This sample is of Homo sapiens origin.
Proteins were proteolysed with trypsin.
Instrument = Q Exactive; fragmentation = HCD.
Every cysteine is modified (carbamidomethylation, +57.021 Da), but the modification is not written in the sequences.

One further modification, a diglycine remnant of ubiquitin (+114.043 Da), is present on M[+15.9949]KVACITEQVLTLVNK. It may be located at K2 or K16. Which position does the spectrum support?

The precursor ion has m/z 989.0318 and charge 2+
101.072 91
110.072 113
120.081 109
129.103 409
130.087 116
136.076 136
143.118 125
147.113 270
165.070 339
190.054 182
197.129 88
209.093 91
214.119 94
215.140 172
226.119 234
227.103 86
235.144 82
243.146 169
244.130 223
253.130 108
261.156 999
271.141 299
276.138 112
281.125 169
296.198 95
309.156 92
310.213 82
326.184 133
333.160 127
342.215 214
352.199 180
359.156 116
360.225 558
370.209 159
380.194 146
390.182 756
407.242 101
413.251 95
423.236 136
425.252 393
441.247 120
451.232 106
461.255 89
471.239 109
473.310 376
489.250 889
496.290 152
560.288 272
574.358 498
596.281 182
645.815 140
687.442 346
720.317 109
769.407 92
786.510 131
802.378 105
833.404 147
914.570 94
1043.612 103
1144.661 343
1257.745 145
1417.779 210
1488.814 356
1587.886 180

The fragment evidence, y3 at 360.225, b2 at 390.182 and b3 at 489.250, agrees with K2 but not with K16. Site assignment: K2 (M[+15.9949]K[+114.0429]VACITEQVLTLVNK).

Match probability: 99%
Peak labels: y2 (261.156) | b3 (489.250) | b2 (390.182) | y3 (360.225) | y5 (574.358) | y1-H2O (129.103) | b3-CH4SO (425.252) | y4 (473.310) | y13 (1488.814) | y6 (687.442) | y10 (1144.661) | b4 (560.288) | y1 (147.113) | y2-NH3 (244.130) | y3-H2O (342.215) | y12 (1417.779) | b9(2+) (596.281) | y14 (1587.886) | internal-IT (215.140) | y2-H2O (243.146) | b4-CH4SO (496.290) | b6 (833.404) | y11 (1257.745) | b10(2+) (645.815) | b2-CH4SO (326.184) | y7 (786.510) | y1-NH3 (130.087) | internal-TEQ (359.156) | b3-H2O (471.239) | b5 (720.317) | y9 (1043.612) | internal-K[+114.0429]VA (413.251) | y8 (914.570) | internal-VN (214.119) | b6-CH4SO (769.407) | imm Q (101.072) | a3 (461.255) | internal-IT-H2O (197.129)